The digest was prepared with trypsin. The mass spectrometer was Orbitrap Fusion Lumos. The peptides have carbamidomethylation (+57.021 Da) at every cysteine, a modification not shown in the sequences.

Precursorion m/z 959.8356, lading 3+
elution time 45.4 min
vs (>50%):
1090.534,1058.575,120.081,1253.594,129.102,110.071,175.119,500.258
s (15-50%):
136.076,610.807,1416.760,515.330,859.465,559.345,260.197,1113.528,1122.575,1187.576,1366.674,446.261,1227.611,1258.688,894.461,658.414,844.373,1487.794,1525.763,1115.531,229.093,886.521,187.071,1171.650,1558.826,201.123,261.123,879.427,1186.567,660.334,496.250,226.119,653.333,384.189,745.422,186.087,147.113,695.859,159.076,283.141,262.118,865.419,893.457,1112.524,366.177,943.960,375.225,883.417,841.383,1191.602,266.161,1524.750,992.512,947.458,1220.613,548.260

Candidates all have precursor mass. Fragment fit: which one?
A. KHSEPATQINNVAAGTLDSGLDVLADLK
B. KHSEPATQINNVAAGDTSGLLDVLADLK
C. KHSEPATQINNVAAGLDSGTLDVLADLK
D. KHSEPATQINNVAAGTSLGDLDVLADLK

D fits best. b and y ions with a match: 18 for A, 17 for B, 17 for C and 20 for D.

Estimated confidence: confident
Identified fragments: y10+ = 1058.575 | y1-H2O+ = 129.102 | imm H = 110.071 | b11++ = 610.807 | y14+ = 1416.760 | y5+ = 559.345 | y2+ = 260.197 | y27-NH3++ = 1366.674 | y4+ = 446.261 | y12+ = 1258.688 | y6+ = 658.414 | y15+ = 1487.794 | y8+ = 886.521 | y11+ = 1171.650 | y16+ = 1558.826 | b8+ = 879.427 | b12++ = 660.334 | y1+ = 147.113 | b13++ = 695.859 | y3+ = 375.225 | b2+ = 266.161 | b9+ = 992.512 | b11+ = 1220.613